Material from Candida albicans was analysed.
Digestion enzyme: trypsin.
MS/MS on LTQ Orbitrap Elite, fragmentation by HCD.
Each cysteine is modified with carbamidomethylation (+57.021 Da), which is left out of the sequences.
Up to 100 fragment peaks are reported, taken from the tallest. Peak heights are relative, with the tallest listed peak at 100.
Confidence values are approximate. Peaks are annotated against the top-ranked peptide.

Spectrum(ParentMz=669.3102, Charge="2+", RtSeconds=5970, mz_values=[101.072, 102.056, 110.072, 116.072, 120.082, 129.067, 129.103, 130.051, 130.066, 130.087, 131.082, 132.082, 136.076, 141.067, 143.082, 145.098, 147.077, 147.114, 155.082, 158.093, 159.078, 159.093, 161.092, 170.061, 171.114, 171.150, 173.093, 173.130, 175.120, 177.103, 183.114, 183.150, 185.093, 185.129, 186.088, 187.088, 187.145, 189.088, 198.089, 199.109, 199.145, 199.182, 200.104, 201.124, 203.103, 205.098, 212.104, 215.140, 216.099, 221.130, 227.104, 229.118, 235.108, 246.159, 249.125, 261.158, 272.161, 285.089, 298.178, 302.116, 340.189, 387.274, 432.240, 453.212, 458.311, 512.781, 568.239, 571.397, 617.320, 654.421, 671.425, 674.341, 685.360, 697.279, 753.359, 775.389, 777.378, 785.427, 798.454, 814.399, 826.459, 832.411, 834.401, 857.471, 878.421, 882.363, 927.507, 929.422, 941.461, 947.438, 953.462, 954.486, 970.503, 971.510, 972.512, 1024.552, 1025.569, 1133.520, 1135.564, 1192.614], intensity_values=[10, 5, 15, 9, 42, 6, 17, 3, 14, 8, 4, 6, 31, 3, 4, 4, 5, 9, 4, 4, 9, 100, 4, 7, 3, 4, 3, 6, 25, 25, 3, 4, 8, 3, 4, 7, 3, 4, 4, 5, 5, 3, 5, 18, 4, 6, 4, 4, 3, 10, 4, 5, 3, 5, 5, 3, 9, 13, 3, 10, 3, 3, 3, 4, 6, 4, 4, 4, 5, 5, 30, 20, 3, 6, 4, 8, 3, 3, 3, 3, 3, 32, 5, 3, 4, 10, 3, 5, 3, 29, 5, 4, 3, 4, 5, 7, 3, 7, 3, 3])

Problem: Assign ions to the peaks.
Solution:
- Q immonium, 101.072
- F immonium, 120.082
- y1-NH3, 158.093
- W immonium, 159.093
- y1, 175.120
- a2, 177.103
- b2-H2O, 187.088
- int. GTG-H2O, 198.089
- b2, 205.098
- int. GTG, 216.099
- y2, 246.159
- y3, 432.240
- y5, 617.320
- y6, 674.341
- y7, 775.389
- y8-H2O, 814.399
- y8, 832.411
- y9-H2O, 929.422
- y9, 947.438
- y10, 1133.520

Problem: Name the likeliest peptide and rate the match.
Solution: GFWDGTGGQWAR, 99%

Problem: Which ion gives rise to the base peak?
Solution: The identity of the m/z 159.093 peak is W immonium: the immonium ion of tryptophan.

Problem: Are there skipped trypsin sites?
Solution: None.

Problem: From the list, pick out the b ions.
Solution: b2.